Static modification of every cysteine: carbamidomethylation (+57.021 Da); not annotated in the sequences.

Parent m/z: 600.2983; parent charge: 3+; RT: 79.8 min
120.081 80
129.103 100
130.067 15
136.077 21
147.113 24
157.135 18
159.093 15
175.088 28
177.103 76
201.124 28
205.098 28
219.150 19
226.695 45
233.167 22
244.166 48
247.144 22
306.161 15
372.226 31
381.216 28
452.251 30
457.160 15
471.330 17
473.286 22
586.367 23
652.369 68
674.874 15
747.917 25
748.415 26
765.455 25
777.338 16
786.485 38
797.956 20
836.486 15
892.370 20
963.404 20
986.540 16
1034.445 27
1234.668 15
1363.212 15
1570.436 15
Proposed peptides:
#1 KYSGPEDDAAISLAFSK: 99%
PTMs: none
Calculated monoisotopic mass: 1797.8785 Da
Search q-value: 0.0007
Protein: DNA topoisomerase 2-alpha (TOP2A, P11388)
Location: 639-655
Taxon: Homo sapiens
Specificity: one end was not made by the enzyme
What each peak is:
147.113	y1
381.216	y3
452.251	y4
652.369	y6
765.455	y7
836.486	y8
777.338	b7
892.370	b8
963.404	b9
1034.445	b10
129.103	y1-H2O
748.415	y7-NH3
457.160	PEDD internal
120.081	Imm-F
136.077	Imm-Y

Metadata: Derived from Homo sapiens. Sample details: strain: HEK293T; material: nuclear extract; extract: pull-down with biotinylated G4-containing core promoter DNA; treatment: vehicle (DMSO). The peptides come from proteins digested with trypsin. Fragmentation was carried out by HCD, with Orbitrap Exploris 480 as the instrument.